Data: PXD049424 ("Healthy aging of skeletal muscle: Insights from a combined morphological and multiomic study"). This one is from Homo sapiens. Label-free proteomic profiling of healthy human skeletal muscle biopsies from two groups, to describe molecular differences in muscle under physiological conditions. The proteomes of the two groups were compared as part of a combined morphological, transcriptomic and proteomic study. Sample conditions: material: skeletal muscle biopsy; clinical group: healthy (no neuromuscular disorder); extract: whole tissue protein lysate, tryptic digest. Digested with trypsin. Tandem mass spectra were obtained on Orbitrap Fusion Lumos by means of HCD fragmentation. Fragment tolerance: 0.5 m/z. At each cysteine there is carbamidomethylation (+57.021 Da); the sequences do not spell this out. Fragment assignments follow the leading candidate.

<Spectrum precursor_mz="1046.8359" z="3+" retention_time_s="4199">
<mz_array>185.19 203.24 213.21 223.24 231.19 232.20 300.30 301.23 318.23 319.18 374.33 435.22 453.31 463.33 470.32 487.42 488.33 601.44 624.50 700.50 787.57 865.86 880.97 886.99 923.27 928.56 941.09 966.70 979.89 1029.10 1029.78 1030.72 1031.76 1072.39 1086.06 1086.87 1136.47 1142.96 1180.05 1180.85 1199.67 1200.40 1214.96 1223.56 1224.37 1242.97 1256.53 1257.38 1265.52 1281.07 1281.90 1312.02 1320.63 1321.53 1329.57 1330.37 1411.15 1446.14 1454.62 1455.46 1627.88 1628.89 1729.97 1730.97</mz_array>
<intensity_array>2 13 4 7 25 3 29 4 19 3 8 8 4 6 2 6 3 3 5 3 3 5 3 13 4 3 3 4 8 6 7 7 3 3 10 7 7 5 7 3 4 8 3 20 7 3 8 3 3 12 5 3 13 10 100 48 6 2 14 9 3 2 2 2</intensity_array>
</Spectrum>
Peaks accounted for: 374.33 = y3 | 487.42 = y4 | 624.50 = y5 | 787.57 = y6 | 1029.78 = y18^2 | 1086.06 = y19^2 | 1223.56 = y22^2 | 1281.07 = y23^2 | 1329.57 = y24^2 | 886.99 = y24^3 | 1454.62 = y26^2 | 231.19 = b2 | 318.23 = b3 | 470.32 = y4-NH3 | 1320.63 = y24-H2O^2 | 213.21 = b2-H2O | 300.30 = b3-H2O | 203.24 = a2 | 453.31 = a4
Candidate peptides:
* TESYPDSSTLVIDIAER[+0.9840]DDSGVYHINLK	30%